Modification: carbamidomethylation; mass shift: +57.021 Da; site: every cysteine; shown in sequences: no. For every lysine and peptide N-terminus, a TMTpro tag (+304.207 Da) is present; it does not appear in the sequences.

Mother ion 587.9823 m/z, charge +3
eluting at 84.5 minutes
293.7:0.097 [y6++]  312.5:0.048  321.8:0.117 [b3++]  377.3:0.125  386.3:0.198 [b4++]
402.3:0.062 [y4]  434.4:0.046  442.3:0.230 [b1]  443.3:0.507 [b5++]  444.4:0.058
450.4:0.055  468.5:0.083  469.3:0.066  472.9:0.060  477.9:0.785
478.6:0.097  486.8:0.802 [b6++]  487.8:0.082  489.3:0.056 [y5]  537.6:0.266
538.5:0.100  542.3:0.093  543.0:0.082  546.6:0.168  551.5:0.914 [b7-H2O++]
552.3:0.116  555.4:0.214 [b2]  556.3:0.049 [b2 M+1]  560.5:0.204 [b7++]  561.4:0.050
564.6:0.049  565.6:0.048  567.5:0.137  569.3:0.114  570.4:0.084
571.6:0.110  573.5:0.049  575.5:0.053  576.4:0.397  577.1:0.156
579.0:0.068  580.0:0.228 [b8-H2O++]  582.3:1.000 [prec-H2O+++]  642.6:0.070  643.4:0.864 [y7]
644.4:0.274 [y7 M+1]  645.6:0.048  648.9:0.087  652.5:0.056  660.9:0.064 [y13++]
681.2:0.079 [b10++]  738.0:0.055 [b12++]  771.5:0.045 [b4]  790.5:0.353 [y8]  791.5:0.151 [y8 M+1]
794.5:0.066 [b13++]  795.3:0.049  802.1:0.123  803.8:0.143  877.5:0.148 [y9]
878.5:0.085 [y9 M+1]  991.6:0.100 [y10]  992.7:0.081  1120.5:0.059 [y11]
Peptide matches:
1. HISENSFGPSGGLR 0.99
Mods: only the fixed ones | Formula: C70[13C]7H121N21[15N]2O24 | Theoretical neutral mass: 1760.9130 Da | Precursor error: +6.8 ppm | Bond coverage: 12 of 13 | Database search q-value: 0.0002 | Species: Homo sapiens | Precursor neutral mass: 1760.925 Da

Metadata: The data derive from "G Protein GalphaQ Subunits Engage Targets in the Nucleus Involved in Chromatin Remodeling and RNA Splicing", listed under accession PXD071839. Sample from Homo sapiens. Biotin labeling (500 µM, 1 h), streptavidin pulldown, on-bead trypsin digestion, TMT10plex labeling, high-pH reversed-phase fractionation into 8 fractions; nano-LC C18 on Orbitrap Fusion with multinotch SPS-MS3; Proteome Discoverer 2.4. Protease for the digest: trypsin. Instrument used: Orbitrap Fusion. Fragmentation used: CID. Fragment tolerance: 0.5 m/z.